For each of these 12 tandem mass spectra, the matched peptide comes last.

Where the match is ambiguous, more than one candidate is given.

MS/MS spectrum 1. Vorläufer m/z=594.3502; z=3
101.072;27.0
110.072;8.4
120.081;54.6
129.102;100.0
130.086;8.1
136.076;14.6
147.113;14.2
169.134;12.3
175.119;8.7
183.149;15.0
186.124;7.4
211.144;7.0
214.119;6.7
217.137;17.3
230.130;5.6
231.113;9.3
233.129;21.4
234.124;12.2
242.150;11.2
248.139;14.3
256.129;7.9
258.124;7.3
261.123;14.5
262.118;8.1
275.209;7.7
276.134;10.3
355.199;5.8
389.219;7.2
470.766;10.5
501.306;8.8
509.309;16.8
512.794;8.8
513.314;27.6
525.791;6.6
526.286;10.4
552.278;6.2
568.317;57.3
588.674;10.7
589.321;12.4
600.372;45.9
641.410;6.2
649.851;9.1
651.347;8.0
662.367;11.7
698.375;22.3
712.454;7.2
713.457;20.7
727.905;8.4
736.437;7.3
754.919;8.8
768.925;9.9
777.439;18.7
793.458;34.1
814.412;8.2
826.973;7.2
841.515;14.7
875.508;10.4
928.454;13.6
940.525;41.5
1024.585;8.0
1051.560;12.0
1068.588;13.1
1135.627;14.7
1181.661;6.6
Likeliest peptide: KVVSSVLQFGNISFKK
Assignment confidence: 99%
Modifications: none
Formula: C83H137N21O22
Share of listed intensity explained: 57%
Order taken from the database: N11-I12, S13-F14
Ion assignments: 129.102 y1-H2O; 120.081 immonium F; 600.372 b6; 940.525 y8; 793.458 y7; 101.072 immonium Q; 713.457 b7; 777.439 y14^2; 509.309 y4; 841.515 b8; 248.139 int(QF-CO); 147.113 y1; 1068.588 y9; 1051.560 y9-NH3; 242.150 b5-H2O^2; 588.674 precursor-NH3^3; 470.766 y8^2; 526.286 y9-NH3^2; 276.134 int(QF); 768.925 y14-NH3^2; 501.306 b5; 727.905 y13^2; 130.086 y1-NH3; 275.209 y2; 736.437 y6; 826.973 y15^2; 389.219 int(LQF); 211.144 b2-NH3; 525.791 y9-H2O^2; 1181.661 y10

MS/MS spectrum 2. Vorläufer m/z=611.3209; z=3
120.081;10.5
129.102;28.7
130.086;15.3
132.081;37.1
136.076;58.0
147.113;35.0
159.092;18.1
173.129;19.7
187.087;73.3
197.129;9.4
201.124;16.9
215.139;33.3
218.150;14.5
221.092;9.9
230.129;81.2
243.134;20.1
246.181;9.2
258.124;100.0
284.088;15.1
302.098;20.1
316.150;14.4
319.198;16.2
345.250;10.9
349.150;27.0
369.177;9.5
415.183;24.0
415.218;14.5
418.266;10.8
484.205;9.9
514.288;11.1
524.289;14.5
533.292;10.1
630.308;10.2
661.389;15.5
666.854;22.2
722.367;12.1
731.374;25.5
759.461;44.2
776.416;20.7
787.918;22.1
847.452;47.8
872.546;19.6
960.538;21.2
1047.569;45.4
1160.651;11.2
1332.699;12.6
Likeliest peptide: AWLEGDLSLADKDVTAK
Assignment confidence: 99%
Modifications: none
Formula: C81H130N20O28
Share of listed intensity explained: 66%
Order taken from the database: A1-W2, G5-D6
Ion assignments: 258.124 b2; 230.129 a2; 847.452 y8; 1047.569 y10; 147.113 y1; 215.139 int(LE-CO); 129.102 y1-H2O; 731.374 y14^2; 415.183 int(LEGD); 666.854 y13^2; 787.918 y15^2; 960.538 y9; 776.416 y7; 243.134 int(LE); 302.098 int(EGD); 159.092 immonium W; 201.124 y2-NH3; 319.198 y3; 661.389 y6; 130.086 y1-NH3; 284.088 int(EGD-H2O); 218.150 y2; 524.289 y10^2; 316.150 int(DLS); 1332.699 y13; 722.367 y14-H2O^2; 1160.651 y11; 418.266 y4; 533.292 y5

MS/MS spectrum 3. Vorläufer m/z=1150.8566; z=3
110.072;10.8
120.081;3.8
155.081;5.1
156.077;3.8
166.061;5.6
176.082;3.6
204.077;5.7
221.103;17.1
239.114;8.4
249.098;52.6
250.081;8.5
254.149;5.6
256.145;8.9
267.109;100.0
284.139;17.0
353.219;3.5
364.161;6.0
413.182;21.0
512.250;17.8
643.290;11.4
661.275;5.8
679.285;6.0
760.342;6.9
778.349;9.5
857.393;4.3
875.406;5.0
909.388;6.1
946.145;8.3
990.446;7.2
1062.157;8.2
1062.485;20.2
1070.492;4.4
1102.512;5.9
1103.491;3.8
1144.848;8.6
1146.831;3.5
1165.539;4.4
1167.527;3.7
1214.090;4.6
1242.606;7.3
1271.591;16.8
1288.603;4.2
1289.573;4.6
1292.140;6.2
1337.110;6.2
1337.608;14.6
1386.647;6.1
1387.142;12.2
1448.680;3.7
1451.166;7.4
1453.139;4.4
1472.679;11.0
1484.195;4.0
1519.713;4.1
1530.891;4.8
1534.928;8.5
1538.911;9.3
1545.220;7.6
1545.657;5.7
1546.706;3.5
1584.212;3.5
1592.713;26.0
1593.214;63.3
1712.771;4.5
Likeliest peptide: EHPWEVMPDLYFYRDPEEIEKEEQAAAE
Assignment confidence: 90%
Modifications: none
Formula: C155H220N36O52S
Share of listed intensity explained: 74%
Order taken from the database: E1-H2, P8-D9, L10-D15, P16-E18, I19-E20, K21-E28
Ion assignments: 267.109 b2; 1593.214 y26^2 iso1; 249.098 b2-H2O; 1592.713 y26^2; 413.182 int(PWE); 1062.485 y26^3 iso1; 512.250 int(PWEV); 284.139 int(PW); 1271.591 y21^2; 1337.608 y22^2 iso1; 1387.142 y23^2 iso1; 643.290 int(PWEVM); 1472.679 y13; 110.072 immonium H; 778.349 b6; 256.145 int(PW-CO); 1144.848 precursor-H2O^3; 239.114 a2; 1062.157 y26^3; 1451.166 y24^2; 760.342 b6-H2O; 1337.110 y22^2; 1386.647 y23^2; 909.388 b7; 679.285 b5; 364.161 b3; 661.275 b5-H2O; 875.406 y8; 1165.539 y19^2; 857.393 y8-H2O; 120.081 immonium F; 1167.527 b18^2; 1584.212 y26-NH3^2

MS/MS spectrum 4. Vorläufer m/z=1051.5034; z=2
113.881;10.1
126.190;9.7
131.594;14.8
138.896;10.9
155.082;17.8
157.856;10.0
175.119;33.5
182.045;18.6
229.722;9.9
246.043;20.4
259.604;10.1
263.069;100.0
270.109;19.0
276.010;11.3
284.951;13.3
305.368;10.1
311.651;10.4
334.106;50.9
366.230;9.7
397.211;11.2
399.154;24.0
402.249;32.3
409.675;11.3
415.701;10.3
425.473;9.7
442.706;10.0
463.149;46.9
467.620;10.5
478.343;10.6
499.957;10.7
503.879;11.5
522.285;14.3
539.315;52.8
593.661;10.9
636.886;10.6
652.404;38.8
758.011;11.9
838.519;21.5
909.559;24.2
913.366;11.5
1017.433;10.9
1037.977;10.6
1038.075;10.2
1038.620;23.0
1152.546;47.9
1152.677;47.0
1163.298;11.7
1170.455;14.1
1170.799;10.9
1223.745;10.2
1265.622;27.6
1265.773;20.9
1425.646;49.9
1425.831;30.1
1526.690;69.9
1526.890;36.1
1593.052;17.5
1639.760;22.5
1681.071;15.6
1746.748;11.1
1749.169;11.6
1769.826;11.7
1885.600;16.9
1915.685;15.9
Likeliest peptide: DM(ox)AELTC(cam)LNEASVLHNLR
Assignment confidence: 90%
Modifications: oxidation on M2 and carbamidomethylation on C7
Formula: C86H144N26O31S2
Share of listed intensity explained: 23%
Order taken from the database: D1-M2, L5-H15, N16-L17
Ion assignments: 263.069 b2; 334.106 b3; 463.149 b4; 175.119 y1; 402.249 y3; 399.154 b4-CH4SO; 270.109 b3-CH4SO

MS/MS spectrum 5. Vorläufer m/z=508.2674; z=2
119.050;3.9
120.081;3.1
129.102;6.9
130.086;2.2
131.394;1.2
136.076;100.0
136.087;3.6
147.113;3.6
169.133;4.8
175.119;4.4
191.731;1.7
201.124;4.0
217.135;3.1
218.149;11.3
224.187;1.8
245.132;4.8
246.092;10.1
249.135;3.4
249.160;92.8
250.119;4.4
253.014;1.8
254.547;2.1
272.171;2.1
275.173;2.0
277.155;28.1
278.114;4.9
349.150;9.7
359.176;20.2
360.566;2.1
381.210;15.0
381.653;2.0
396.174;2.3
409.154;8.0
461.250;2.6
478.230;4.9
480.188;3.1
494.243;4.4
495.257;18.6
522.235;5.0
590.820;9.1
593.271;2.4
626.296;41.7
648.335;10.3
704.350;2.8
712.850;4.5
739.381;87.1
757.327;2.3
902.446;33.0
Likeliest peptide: LYLMNYAK
Assignment confidence: 99%
Modifications: none
Formula: C48H74N10O12S
Share of listed intensity explained: 87%
Order taken from the database: none
Ion assignments: 136.076 immonium Y; 249.160 a2; 739.381 y6; 626.296 y5; 902.446 y7; 277.155 b2; 359.176 int(LMN); 495.257 y4; 381.210 y3; 218.149 y2; 246.092 int(MN); 349.150 int(NYA); 409.154 int(MNY); 129.102 y1-H2O; 522.235 int(YLMN); 478.230 y4-NH3; 278.114 int(NY); 245.132 int(LM); 250.119 int(NY-CO); 201.124 y2-NH3; 147.113 y1; 217.135 int(LM-CO); 480.188 int(MNYA); 130.086 y1-NH3

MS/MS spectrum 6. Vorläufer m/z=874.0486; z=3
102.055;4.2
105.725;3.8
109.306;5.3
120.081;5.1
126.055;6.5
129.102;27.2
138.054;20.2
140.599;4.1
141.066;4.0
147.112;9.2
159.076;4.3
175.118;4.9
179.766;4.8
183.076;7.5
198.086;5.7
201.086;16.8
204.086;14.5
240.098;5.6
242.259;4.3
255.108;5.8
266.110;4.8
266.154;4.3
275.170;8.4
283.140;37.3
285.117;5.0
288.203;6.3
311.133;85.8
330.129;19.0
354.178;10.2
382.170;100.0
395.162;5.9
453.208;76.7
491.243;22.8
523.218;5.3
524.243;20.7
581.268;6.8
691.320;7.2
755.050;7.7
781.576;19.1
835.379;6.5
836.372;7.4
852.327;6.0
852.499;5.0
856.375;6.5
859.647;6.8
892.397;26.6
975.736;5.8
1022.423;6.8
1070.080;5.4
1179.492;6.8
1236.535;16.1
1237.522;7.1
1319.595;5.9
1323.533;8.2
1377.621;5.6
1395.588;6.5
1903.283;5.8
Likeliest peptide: (pyro)-QGAAAAAGSGAGTGGGTASGGTEGGSAESEGAK
Assignment confidence: 90%
Modifications: cyclisation to pyroglutamate on the N-terminus
Formula: C101H162N34O48
Share of listed intensity explained: 67%
Order taken from the database: Q1-A3, S9-S19, G21-E23, G25-S26, A27-E28, S29-E30, G31-A32
Ion assignments: 382.170 b5; 311.133 b4; 453.208 b6; 283.140 a4; 129.102 y1-H2O; 892.397 y10; 491.243 y5; 524.243 b7; 201.086 int(AE); 1236.535 y14; 354.178 a5; 147.112 y1; 275.170 y3; 183.076 int(AE-H2O); 691.320 y7; 581.268 b8; 1179.492 y13; 835.379 y9; 240.098 b3; 159.076 int(GT); 102.055 immonium E; 141.066 a2

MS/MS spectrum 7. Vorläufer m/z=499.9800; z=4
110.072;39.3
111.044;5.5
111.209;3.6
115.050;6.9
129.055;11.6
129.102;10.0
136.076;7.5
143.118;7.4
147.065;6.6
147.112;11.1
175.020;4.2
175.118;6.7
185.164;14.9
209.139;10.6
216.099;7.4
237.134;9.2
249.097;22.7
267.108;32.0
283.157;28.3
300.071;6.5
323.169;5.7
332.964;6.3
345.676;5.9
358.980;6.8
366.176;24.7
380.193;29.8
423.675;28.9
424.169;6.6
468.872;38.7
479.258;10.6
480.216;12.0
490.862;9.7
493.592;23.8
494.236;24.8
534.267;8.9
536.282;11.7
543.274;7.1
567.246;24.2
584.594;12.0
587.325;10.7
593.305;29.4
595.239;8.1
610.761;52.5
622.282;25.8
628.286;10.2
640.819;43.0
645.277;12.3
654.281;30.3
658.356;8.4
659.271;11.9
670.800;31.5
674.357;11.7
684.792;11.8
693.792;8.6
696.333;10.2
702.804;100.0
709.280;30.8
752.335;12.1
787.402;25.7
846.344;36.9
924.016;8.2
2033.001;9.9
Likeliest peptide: GGLEHVPSSSSIHNGDM(ox)EK
Assignment confidence: 99%
Modifications: oxidation on M17
Formula: C81H129N25O32S
Share of listed intensity explained: 64%
Order taken from the database: L3-H5, G15-E18
Ion assignments: 702.804 y13^2; 610.761 y11^2; 110.072 immonium H; 468.872 y13^3; 846.344 y7; 267.108 int(EH); 709.280 y6; 654.281 y12^2; 380.193 b8-H2O^2; 593.305 b6; 423.675 y7^2; 622.282 y12-CH4SO^2; 494.236 b5; 366.176 int(EHV); 567.246 y10^2; 249.097 int(EH-H2O); 645.277 y12-H2O^2; 752.335 y14^2; 480.216 y8^2; 147.112 y1; 209.139 int(HV-CO); 479.258 int(LEHV); 628.286 y17^3; 129.102 y1-H2O; 237.134 int(HV); 693.792 y13-H2O^2; 595.239 y5; 115.050 b2; 345.676 b7^2

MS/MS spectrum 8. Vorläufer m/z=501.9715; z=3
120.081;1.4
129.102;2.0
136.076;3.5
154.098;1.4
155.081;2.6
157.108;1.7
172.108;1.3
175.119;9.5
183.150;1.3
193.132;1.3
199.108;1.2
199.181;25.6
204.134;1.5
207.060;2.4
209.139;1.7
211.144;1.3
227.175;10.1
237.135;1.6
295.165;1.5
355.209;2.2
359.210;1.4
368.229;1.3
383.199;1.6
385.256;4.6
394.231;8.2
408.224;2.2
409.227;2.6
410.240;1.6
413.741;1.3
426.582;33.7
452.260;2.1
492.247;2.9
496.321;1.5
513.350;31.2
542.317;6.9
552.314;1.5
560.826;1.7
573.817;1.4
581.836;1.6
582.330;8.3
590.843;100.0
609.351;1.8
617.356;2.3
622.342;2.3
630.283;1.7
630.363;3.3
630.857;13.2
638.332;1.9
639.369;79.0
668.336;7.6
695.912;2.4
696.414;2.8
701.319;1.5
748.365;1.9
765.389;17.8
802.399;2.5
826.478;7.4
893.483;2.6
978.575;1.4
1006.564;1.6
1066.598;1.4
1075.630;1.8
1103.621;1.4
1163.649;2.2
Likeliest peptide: ILPPTRPTDKPLR
Assignment confidence: 99%
Modifications: none
Formula: C68H118N20O18
Share of listed intensity explained: 82%
Order taken from the database: T5-R6, P7-D9, P11-L12
Ion assignments: 590.843 y10^2; 639.369 y11^2; 426.582 y11^3; 513.350 y4; 199.181 a2; 630.857 y11-NH3^2; 227.175 b2; 175.119 y1; 582.330 y10-NH3^2; 394.231 y10^3; 668.336 int(PTRPTD); 826.478 y7; 542.317 y9^2; 385.256 y3; 630.363 y11-H2O^2; 696.414 y12^2 iso1; 695.912 y12^2; 1163.649 y10-NH3; 355.209 int(PTR); 452.260 int(PPTR); 157.108 y1-H2O; 581.836 y10-H2O^2; 496.321 y4-NH3; 1066.598 y9-NH3; 193.132 y3^2; 211.144 int(LP); 413.741 y7^2; 368.229 y3-NH3; 183.150 int(LP-CO); 199.108 int(PT)

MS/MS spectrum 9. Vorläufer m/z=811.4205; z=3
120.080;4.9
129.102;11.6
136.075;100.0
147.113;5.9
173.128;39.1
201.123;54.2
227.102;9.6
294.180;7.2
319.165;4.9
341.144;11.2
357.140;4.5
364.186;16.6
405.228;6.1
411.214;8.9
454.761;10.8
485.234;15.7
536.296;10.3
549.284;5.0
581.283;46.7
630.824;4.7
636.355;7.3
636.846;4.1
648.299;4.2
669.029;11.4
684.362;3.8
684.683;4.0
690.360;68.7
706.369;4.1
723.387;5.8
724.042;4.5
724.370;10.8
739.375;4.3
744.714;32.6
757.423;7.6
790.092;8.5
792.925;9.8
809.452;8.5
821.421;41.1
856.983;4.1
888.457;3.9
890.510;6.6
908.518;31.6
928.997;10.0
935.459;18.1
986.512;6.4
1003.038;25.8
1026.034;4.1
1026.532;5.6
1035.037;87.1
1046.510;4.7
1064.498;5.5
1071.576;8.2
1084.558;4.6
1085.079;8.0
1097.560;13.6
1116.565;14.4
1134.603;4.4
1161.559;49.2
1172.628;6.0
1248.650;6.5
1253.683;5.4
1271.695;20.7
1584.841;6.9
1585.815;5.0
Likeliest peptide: SLYPDGSKPVKVPENPPSM(ox)VFK
Assignment confidence: 99%
Modifications: oxidation on M19
Formula: C111H174N26O33S
Share of listed intensity explained: 82%
Order taken from the database: S1-L2, G6-K8, P9-K11, P17-V20
Ion assignments: 136.075 immonium Y; 1035.037 y19^2; 690.360 y19^3; 201.123 b2; 1161.559 y10; 581.283 y10^2; 821.421 y7; 173.128 a2; 744.714 y20^3; 1003.038 y19-CH4SO^2; 1271.695 b12; 935.459 y8; 364.186 b3; 485.234 int(PDGSK); 1116.565 y20^2; 1097.560 y10-CH4SO; 129.102 y1-H2O; 341.144 int(PEN); 724.370 y6; 928.997 y17^2; 792.925 y14^2; 227.102 int(PE); 411.214 y7^2; 790.092 precursor-CH4SO^3; 757.423 y7-CH4SO; 636.355 b12^2; 294.180 y2; 1584.841 y14; 986.512 y18^2; 1172.628 b11; 147.113 y1; 1026.532 b10-H2O; 1064.498 y9; 1253.683 b12-H2O; 549.284 y10-CH4SO^2; 120.080 immonium F; 357.140 int(PDGS); 1026.034 y19-H2O^2

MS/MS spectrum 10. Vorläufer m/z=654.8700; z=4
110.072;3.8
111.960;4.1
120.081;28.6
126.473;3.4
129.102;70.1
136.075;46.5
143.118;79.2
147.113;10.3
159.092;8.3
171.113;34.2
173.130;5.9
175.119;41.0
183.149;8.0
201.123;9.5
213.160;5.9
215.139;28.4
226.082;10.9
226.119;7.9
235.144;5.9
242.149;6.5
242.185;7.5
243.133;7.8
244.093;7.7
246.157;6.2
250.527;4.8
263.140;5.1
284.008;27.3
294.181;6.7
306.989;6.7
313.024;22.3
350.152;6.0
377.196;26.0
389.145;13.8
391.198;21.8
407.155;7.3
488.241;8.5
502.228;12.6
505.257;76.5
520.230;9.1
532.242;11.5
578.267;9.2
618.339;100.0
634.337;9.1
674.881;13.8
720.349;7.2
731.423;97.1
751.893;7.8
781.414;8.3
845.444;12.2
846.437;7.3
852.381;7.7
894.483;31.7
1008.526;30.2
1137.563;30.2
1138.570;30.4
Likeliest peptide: SNLALVKPEKTKAVENYLIQMAR
Assignment confidence: 90%
Modifications: none
Formula: C116H198N32O34S
Share of listed intensity explained: 63%
Order taken from the database: S1-V14
Ion assignments: 618.339 y5; 731.423 y6; 143.118 int(AV-CO); 505.257 y4; 136.075 immonium Y; 175.119 y1; 171.113 int(AV); 894.483 y7; 1138.570 y9 iso1; 1137.563 y9; 1008.526 y8; 377.196 y3; 391.198 int(NYL); 389.145 int(ENY-H2O); 226.082 int(EN-H2O); 244.093 int(EN); 407.155 int(ENY); 242.149 int(IQ); 246.157 y2; 213.160 int(LV)

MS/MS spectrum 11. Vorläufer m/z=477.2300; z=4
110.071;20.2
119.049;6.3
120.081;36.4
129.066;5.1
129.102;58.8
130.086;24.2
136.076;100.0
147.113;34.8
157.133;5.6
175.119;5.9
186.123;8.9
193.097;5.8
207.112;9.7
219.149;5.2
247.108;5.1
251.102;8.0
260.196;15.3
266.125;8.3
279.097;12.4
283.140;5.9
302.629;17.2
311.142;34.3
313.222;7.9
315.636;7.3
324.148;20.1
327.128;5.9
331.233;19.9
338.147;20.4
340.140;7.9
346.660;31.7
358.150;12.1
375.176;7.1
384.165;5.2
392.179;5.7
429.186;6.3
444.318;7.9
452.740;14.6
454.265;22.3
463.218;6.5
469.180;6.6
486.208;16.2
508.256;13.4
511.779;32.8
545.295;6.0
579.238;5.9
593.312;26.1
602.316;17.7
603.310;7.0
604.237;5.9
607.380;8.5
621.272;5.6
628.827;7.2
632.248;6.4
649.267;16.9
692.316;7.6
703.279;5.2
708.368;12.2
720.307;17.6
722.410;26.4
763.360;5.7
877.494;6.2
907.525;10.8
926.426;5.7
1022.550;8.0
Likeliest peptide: GYHQYAYDGKDYIALK at M+1
Assignment confidence: 90%
Modifications: none
Formula: C89H125N21O26
Share of listed intensity explained: 64%
Order taken from the database: G1-H3, G9-K10
Ion assignments: 136.076 immonium Y; 129.102 y1-H2O; 147.113 y1; 511.779 y9^2; 722.410 y6; 593.312 y10^2; 130.086 y1-NH3; 454.265 y8^2; 110.071 immonium H; 331.233 y3; 720.307 b6; 649.267 b5; 486.208 b4; 260.196 y2; 279.097 int(YD); 358.150 b3; 907.525 y8; 186.123 int(GK); 607.380 y5; 266.125 int(HQ); 1022.550 y9; 251.102 int(YD-CO); 313.222 y3-H2O; 340.140 b3-H2O; 444.318 y4; 692.316 a6; 628.827 y11^2; 469.180 b4-NH3; 463.218 int(DYIA); 632.248 b5-NH3; 429.186 int(YHQ); 193.097 a2; 392.179 int(DYI); 621.272 a5; 703.279 b6-NH3

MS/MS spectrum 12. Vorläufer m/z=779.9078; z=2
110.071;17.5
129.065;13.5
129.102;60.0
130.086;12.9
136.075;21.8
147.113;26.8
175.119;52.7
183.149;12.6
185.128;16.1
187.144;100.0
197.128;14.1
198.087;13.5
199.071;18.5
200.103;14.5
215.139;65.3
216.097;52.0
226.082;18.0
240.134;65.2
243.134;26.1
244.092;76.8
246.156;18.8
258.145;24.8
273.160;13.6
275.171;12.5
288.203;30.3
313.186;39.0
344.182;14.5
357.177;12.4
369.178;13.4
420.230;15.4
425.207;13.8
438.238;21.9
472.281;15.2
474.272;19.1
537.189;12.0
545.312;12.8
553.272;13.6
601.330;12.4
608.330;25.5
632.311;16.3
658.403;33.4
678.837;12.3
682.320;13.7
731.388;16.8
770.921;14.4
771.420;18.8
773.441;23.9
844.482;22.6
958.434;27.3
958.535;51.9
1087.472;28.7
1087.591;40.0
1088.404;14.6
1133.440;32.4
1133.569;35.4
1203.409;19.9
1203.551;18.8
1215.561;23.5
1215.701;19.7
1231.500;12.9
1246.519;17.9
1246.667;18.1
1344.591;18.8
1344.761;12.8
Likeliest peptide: TLEKENADLAGELR
Assignment confidence: 99%
Modifications: none
Formula: C65H111N19O25
Share of listed intensity explained: 27%
Order taken from the database: T1-L2, N6-D8, G11-E12
Ion assignments: 187.144 a2; 215.139 b2; 175.119 y1; 658.403 y6; 288.203 y2; 608.330 y11^2; 474.272 y4; 771.420 precursor-H2O^2 iso1; 472.281 b4; 344.182 b3; 770.921 precursor-H2O^2; 197.128 b2-H2O; 545.312 y5; 601.330 b5; 357.177 int(DLAG)

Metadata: This sample is of Homo sapiens origin. Frag. method: HCD.